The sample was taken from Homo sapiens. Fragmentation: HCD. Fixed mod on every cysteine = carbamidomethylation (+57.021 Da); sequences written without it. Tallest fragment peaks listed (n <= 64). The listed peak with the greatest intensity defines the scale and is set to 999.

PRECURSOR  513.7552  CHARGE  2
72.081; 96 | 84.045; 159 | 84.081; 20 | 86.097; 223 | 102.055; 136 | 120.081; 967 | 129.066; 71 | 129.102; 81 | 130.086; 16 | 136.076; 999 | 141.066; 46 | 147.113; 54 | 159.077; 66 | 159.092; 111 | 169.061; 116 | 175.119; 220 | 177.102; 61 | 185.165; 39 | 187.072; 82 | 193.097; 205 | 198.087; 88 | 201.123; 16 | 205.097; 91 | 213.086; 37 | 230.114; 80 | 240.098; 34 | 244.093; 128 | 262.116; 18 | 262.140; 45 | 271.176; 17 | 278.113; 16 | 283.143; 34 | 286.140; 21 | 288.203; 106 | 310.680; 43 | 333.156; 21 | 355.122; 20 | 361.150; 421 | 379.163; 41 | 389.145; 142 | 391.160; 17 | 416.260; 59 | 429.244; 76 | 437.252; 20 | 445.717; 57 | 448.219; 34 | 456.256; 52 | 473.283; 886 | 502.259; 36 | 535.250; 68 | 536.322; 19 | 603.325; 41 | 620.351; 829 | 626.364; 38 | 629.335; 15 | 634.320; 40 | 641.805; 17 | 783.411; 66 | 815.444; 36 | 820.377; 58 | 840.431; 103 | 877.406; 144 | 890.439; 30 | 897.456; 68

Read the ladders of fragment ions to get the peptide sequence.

The 2+ precursor at m/z 513.7552 corresponds to a neutral mass of 1025.496 Da.

Reading the y ions from the C-terminus, with water plus a proton (19.018) as the start:
y1 175.119: +156.101 = R
y2 288.203: +113.084 = L/I
y3 416.260: +128.057 = Q
y4 473.283: +57.023 = G
y5 620.351: +147.068 = F
y6 783.411: +163.060 = Y
y7 840.431: +57.020 = G
y8 897.456: +57.025 = G
Beyond the last y ion, up to the whole peptide (MH+): 129.05 = E

The b-ion series, read from the N-terminus, with a start of 1.007 (one proton):
b? 187.072: +186.065 = a gap that fits W, or A + D, or E + G (order open)
b? 244.093: +57.021 = G

Match = EGGYFGQIR, mass (calc.) = 1025.493 Da. These steps cannot tell L from I.

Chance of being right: 99%
Assigned peaks: immonium E-H2O 84.045; immonium L/I 86.097; a1 102.055; immonium F 120.081; immonium Y 136.076; a2 159.077; b2-H2O 169.061; y1 175.119; internal FG-CO 177.102; b2 187.072; internal FG 205.097; b3 244.093; y2-NH3 271.176; internal GGY 278.113; y2 288.203; y5 2+ 310.680; internal FGQ 333.156; b4-H2O 389.145; y3 416.260; y4-NH3 456.256; y4 473.283; y5-NH3 603.325; y5 620.351; y6 783.411; y7 840.431; y8 897.456